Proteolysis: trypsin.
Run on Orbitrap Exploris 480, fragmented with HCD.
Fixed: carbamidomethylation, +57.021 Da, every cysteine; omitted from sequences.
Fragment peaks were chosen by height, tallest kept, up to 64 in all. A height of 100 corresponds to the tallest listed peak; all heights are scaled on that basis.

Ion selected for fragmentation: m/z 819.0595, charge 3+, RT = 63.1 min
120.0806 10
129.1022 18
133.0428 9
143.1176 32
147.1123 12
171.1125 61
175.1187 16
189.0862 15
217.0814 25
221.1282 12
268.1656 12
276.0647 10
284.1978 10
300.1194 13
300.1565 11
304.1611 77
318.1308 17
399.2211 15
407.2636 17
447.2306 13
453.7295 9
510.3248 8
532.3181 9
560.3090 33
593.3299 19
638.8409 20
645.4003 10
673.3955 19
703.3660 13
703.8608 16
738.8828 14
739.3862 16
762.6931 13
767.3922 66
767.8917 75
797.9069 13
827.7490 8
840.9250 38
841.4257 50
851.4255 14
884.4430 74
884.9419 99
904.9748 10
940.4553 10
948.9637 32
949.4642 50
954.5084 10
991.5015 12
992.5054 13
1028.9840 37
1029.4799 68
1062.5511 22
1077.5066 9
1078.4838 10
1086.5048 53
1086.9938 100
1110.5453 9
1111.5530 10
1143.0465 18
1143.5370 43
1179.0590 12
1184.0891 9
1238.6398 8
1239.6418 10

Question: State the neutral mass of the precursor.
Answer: 2454.157 Da, from (m/z − 1.00728) × 3.

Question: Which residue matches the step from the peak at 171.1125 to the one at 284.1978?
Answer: Observed difference: 113.0853. Matching residue: leucine or isoleucine (L/I). Residue mass: 113.0841.

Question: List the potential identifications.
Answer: VALDCESFGAEGITVHPRPDER [99%]

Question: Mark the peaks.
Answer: {"120.0806": "Imm-F", "133.0428": "Imm-C(cam)", "143.1176": "a(2)", "171.1125": "b(2)", "175.1187": "y(1)", "284.1978": "b(3)", "300.1565": "ALD internal", "304.1611": "y(2)", "399.2211": "b(4)", "453.7295": "y(7)++", "638.8409": "y(11)++", "703.3660": "y(12)++", "738.8828": "y(13)++", "739.3862": "y(13)++ 13C", "767.3922": "y(14)++", "767.8917": "y(14)++ 13C", "840.9250": "y(15)++", "841.4257": "y(15)++ 13C", "884.4430": "y(16)++", "884.9419": "y(16)++ 13C", "940.4553": "y(17)-NH3++", "948.9637": "y(17)++", "949.4642": "y(17)++ 13C", "1028.9840": "y(18)++", "1029.4799": "y(18)++ 13C", "1086.5048": "y(19)++", "1143.0465": "y(20)++"}

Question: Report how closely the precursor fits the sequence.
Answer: The theoretical m/z is 819.0605, which gives an error of -1.3 ppm.

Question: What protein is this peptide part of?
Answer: Pyridoxine 5'-phosphate synthase (pdxJ, A0A6N2XH73, Bacteroides intestinalis), residues 53 to 74.